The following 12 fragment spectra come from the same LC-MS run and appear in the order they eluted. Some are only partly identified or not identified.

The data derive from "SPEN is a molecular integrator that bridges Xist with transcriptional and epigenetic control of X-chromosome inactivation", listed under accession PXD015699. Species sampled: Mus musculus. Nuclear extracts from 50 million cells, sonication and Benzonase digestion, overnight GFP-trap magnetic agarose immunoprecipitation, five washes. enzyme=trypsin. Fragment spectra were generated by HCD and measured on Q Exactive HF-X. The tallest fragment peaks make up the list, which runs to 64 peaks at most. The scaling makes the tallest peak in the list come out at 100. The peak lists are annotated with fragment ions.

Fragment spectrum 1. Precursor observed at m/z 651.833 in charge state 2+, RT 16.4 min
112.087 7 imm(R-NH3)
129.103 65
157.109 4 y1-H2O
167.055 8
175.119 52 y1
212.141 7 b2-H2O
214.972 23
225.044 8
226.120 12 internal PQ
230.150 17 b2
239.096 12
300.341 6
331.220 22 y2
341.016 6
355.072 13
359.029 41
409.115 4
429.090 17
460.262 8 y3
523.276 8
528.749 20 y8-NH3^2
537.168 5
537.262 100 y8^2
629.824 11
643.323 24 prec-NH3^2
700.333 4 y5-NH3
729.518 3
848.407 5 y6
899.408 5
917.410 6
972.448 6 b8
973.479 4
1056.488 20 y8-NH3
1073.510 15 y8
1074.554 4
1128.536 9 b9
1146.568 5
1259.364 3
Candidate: TKPQMQEERR
Certainty: 0.99
Could also be: n/a
Formula: C52H91N19O18S | Monoisotopic mass: 1301.6510 Da | Order not fixed by the main ion series: T1-K2, P3-Q4, M5-E7

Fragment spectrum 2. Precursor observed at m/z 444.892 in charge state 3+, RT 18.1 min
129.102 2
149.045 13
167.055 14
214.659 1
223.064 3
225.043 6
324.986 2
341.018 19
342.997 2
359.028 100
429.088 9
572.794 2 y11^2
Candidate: STSSANPGNSVRR
Certainty: 0.60
Could also be: n/a

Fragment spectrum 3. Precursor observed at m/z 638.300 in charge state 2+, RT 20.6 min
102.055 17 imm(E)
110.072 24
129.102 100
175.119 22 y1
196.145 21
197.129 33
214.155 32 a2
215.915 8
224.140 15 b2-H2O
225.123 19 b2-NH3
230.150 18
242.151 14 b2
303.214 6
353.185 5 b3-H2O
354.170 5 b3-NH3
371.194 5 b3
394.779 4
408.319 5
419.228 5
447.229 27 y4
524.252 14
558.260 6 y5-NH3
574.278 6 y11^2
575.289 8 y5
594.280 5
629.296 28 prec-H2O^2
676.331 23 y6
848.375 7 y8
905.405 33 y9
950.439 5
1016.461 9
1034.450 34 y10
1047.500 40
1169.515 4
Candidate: QLEGGDTQGTNR
Certainty: 0.99
Could also be: n/a
Formula: C49H82N18O22 | Monoisotopic mass: 1274.5851 Da | Order not fixed by the main ion series: G5-D6, G9-N11

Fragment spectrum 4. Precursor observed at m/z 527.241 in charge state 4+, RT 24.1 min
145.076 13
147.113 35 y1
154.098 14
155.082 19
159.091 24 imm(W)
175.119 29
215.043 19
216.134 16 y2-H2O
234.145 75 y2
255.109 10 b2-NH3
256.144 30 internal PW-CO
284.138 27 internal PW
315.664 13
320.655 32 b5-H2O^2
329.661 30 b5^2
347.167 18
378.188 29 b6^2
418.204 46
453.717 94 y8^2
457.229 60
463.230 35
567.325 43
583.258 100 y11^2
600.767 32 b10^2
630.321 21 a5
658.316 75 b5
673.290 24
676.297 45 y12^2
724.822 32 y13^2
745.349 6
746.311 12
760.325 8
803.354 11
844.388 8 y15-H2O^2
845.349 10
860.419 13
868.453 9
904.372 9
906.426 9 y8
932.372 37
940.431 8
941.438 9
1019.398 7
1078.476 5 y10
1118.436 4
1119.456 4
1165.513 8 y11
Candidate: DREKEPWSGDSRQDGESK
Certainty: 0.90
Could also be: n/a
Formula: C85H132N28O35 | Monoisotopic mass: 2104.9410 Da | Order not fixed by the main ion series: D1-E5, G9-D10, S11-E16

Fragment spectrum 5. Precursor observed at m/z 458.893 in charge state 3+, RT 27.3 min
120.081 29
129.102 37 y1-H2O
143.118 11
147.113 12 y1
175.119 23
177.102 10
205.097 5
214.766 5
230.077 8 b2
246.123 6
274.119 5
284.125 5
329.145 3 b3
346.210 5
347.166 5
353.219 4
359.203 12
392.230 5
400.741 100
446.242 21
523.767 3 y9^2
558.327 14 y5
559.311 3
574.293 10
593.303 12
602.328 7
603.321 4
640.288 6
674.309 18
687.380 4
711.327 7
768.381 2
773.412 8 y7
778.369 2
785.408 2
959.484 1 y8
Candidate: NDVSWSQPGEKK
Certainty: 0.90
Could also be: n/a
Formula: C59H91N17O21 | Monoisotopic mass: 1373.6575 Da | Order not fixed by the main ion series: N1-D2, S6-Q7, P8-K11

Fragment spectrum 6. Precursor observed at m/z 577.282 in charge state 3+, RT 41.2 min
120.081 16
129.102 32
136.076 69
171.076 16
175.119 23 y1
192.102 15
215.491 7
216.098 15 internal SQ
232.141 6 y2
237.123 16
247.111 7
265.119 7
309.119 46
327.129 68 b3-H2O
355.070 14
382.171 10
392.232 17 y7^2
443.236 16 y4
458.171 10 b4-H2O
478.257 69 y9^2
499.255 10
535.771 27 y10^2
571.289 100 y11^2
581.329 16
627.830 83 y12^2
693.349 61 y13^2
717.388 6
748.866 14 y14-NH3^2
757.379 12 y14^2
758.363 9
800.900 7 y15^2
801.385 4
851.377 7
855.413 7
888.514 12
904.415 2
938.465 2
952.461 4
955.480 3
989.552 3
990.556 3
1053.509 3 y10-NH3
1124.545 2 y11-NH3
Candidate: ESQMLADGDRLAPNGR
Certainty: 0.99
Could also be: n/a
Formula: C69H116N24O26S | Monoisotopic mass: 1728.8213 Da | Order not fixed by the main ion series: G8-D9, R10-A12, P13-N14

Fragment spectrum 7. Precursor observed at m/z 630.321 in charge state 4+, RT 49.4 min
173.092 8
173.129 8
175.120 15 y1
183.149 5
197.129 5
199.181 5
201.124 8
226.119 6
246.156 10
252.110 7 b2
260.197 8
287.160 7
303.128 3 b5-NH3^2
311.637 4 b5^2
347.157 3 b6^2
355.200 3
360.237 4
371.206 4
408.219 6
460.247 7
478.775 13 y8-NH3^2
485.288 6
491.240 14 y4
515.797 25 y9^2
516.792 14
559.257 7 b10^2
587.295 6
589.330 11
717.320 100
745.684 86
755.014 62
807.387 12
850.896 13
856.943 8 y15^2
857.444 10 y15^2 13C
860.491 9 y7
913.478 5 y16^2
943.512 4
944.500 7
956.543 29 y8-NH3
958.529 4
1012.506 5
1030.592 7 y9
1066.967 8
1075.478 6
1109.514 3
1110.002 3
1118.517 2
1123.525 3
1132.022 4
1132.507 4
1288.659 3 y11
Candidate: HNNQQALSHSIEEGLKIQAMNR
Certainty: 0.90
Could also be: n/a
Formula: C104H172N36O35S | Monoisotopic mass: 2517.2507 Da | Order not fixed by the main ion series: H1-N2, N3-Q5, S8-S10, G14-L15, K16-Q18, A19-N21

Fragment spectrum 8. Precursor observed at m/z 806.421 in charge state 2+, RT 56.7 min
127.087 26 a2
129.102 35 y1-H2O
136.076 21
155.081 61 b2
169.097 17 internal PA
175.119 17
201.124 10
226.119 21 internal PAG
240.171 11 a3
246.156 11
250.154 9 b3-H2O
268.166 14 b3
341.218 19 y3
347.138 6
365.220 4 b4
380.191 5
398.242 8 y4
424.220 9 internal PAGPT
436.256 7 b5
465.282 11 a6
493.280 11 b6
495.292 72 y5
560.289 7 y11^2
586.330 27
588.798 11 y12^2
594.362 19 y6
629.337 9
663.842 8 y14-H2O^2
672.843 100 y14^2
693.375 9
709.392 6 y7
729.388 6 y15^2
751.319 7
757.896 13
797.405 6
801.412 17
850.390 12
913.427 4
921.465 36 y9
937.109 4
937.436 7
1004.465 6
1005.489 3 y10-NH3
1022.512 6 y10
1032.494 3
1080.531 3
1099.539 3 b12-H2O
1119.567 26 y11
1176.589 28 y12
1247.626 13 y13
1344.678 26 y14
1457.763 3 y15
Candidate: GPLPAGPTPDDVPGPPK
Certainty: 0.99
Could also be: n/a
Formula: C73H114N18O23 | Monoisotopic mass: 1610.8304 Da | Order not fixed by the main ion series: G1-P2, P9-D10, P15-K17

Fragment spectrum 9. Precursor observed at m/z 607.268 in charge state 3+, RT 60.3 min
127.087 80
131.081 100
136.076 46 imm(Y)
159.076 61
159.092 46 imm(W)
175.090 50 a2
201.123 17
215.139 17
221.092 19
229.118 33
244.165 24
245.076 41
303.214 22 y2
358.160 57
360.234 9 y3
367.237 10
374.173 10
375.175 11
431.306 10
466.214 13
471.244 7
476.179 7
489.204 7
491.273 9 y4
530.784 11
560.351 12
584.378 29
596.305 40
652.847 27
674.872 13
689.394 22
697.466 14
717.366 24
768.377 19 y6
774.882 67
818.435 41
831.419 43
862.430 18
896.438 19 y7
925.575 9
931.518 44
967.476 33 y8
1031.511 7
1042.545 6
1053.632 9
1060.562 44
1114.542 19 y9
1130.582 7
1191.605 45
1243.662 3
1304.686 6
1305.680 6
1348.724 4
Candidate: AMDSDWFAQNYMGRK
Certainty: 0.99
Could also be: n/a
Formula: C79H114N22O24S2 | Monoisotopic mass: 1818.7818 Da | Order not fixed by the main ion series: A1-W6, N10-Y11, R14-K15
Further peaks fit a co-eluting peptide: SALDEIMELEEEKKR/3 at m/z 607.31, with b2 159.076, y3 431.306, y4 560.351, y5 689.394, y6 818.435, y7 931.518, y8 1060.562, y9 1191.605, y10 1304.686

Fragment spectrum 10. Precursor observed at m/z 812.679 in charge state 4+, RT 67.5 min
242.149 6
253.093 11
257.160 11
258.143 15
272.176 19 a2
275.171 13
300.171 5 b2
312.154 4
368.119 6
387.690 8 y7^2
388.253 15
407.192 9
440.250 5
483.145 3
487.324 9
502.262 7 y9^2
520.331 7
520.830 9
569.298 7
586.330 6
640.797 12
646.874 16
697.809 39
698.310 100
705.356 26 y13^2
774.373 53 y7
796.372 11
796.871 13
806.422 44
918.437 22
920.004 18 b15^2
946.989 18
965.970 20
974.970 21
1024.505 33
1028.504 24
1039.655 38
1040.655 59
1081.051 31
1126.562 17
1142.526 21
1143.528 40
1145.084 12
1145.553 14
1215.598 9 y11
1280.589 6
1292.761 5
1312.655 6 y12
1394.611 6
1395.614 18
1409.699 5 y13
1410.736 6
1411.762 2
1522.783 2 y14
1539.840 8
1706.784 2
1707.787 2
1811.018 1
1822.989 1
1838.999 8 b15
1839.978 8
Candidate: WIEDVKDSQLRELLLPPPDTKPGQTESR
Certainty: 0.90
Could also be: n/a
Formula: C143H231N39O47 | Monoisotopic mass: 3246.6885 Da | Order not fixed by the main ion series: W1-I2, E3-L14, P18-D19, T20-K21, P22-R28

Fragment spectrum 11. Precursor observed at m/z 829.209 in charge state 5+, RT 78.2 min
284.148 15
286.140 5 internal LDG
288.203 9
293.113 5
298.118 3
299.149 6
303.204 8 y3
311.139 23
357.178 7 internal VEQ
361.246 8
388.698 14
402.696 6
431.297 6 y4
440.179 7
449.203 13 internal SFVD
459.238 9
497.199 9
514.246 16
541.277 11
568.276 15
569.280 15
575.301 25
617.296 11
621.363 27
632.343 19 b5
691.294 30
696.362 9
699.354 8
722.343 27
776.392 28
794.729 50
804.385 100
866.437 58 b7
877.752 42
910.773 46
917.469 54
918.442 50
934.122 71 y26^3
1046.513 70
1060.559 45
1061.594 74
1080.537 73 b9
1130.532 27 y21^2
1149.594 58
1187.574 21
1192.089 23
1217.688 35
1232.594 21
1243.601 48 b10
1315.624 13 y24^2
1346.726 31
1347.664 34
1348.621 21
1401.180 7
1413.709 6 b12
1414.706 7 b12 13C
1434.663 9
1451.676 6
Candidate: KNIFESFVDYVAVEQLDGDNKYDAGEHGLQEAEKGVK
Certainty: 0.90
Could also be: n/a
Formula: C183H277N47O63 | Monoisotopic mass: 4140.9916 Da | Order not fixed by the main ion series: K1-E5, S6-F7, V8-D9, E14-L16, D17-E33, G35-K37

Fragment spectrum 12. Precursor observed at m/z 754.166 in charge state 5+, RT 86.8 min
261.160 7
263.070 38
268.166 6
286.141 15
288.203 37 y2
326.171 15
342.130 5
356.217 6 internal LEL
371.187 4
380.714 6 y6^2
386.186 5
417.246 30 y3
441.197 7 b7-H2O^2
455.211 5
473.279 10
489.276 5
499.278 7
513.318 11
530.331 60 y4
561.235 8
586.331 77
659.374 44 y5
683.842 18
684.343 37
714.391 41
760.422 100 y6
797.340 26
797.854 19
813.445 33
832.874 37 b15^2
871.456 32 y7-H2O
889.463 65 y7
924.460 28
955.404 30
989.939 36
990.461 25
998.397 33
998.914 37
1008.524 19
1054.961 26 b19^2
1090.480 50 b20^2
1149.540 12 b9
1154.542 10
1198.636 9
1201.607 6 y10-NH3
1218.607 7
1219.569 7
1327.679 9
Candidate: RTFSYDEIHGQDSGAEDSIAKQIESLETELELR
Certainty: 0.90
Could also be: n/a
Formula: C160H252N44O61 | Monoisotopic mass: 3765.7970 Da | Order not fixed by the main ion series: R1-H9, G10-A15, E16-I19, K21-L26, L32-R33